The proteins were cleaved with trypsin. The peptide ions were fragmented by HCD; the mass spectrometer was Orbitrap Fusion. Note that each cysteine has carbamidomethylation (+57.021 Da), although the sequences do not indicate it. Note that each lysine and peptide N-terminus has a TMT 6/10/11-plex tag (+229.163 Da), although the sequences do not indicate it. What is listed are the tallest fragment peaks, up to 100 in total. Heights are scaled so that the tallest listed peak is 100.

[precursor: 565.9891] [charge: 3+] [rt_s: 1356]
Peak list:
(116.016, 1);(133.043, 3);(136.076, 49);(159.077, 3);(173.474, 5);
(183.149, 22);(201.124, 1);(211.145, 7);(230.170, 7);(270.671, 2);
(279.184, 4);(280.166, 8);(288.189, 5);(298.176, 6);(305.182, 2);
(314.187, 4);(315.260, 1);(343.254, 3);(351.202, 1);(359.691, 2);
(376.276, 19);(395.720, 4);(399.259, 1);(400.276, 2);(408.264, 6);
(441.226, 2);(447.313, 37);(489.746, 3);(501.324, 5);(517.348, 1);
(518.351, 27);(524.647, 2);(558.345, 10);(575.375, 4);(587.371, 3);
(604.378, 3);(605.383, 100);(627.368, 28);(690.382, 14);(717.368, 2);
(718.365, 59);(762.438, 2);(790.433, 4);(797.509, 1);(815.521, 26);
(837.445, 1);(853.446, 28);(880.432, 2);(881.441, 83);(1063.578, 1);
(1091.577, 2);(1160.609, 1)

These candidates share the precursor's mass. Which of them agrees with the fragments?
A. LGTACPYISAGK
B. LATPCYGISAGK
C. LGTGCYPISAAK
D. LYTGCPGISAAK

LGTGCYPISAAK, labeled C. Matched b and y ions by option: 4 for A, 2 for B, 12 for C and 6 for D.

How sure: very high
Annotated peaks:
376.276 y1 +K
447.313 y2 +A
518.351 y3 +A
605.383 y4 +S
815.521 y6 +PI
408.264 y6++
343.254 b1 +L
400.276 b2 +G
501.324 b3 +T
558.345 b4 +G
881.441 b6 +CY
1091.577 b8 +PI
587.371 y4-H2O
797.509 y6-H2O
399.259 y6-H2O++
1160.609 b9-H2O
315.260 a1
853.446 a6
1063.578 a8
159.077 internal GT
183.149 internal PI-CO
201.124 internal IS
211.145 internal PI
280.166 internal PIS-H2O
298.176 internal PIS
133.043 immonium C(cam)
136.076 immonium Y
230.170 intact tag